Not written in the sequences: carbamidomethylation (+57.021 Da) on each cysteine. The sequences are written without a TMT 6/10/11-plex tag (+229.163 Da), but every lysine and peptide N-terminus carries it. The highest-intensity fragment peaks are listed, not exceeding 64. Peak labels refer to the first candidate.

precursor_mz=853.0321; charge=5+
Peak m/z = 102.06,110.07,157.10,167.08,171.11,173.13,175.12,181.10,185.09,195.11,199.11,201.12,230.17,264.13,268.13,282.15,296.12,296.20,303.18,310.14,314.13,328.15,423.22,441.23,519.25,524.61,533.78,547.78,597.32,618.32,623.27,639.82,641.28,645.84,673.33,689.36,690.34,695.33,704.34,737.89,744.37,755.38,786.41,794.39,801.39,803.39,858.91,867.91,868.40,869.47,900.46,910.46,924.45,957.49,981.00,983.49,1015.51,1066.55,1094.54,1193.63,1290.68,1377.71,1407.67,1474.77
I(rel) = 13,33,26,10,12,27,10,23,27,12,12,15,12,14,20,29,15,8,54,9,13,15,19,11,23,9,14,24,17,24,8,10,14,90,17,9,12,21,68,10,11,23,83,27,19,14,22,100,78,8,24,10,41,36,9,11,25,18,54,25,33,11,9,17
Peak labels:
175.12 → y1
303.18 → y3
519.25 → y5
618.32 → y6
755.38 → y7
983.49 → y9
1193.63 → y11
597.32 → y11²⁺
1290.68 → y12
645.84 → y12²⁺
1377.71 → y13
689.36 → y13²⁺
1474.77 → y14
737.89 → y14²⁺
786.41 → y15²⁺
524.61 → y15³⁺
673.33 → b4
744.37 → b5
801.39 → b6
900.46 → b7
957.49 → b8
1094.54 → b9
547.78 → b9²⁺
639.82 → b11²⁺
1407.67 → b12
704.34 → b12²⁺
803.39 → b14²⁺
867.91 → b15²⁺
924.45 → b16²⁺
981.00 → b17²⁺
695.33 → b12-H2O²⁺
794.39 → b14-H2O²⁺
858.91 → b15-H2O²⁺
1015.51 → b18-H2O²⁺
1066.55 → a9
157.10 → int(GV)
167.08 → int(PS-H2O)
171.11 → int(PT-CO)
173.13 → int(LS-CO)
181.10 → int(PT-H2O)
185.09 → int(PS)
195.11 → int(PP)
199.11 → int(PT)
201.12 → int(LS)
264.13 → int(SPP-H2O)
282.15 → int(SPP)
296.12 → int(PSE-H2O)
310.14 → int(EPT-H2O)
314.13 → int(PSE)
328.15 → int(EPT)
423.22 → int(PPLD)
441.23 → int(PTEI)
641.28 → int(PSEPTE)
102.06 → immonium E
110.07 → immonium H
230.17 → cleaved tag
Ranking: {"AENEAGVGHPSEPTEILSIEDPTSPPSPPLDLHVTDAGR": "firm, 99%"}
Molecular formula: C181[13C]4H291N48[15N]O66 | Mass error: +5.1 ppm | Cleavages seen: 23 of 38 | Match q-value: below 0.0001 | Species: Mus musculus | Neutral mass: 4260.124 Da | Residues the ladder does not order: A1-E4, P10-S11, P13-T14, S18-S24, P29-L30, D31-L32, T35-D36, A37-G38

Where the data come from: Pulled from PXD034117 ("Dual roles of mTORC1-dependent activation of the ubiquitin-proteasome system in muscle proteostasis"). Species of origin: Mus musculus. Proteomics of mouse muscle with chronic mTORC1 stimulation through muscle-specific Tsc1 deletion, with or without PKB/Akt stimulation, compared with controls. The study tests how mTORC1 drives ubiquitin-proteasome system stimulation and muscle atrophy. Conditions of this sample: material: skeletal muscle. Proteolysis: trypsin. Instrument for these spectra: Q Exactive HF.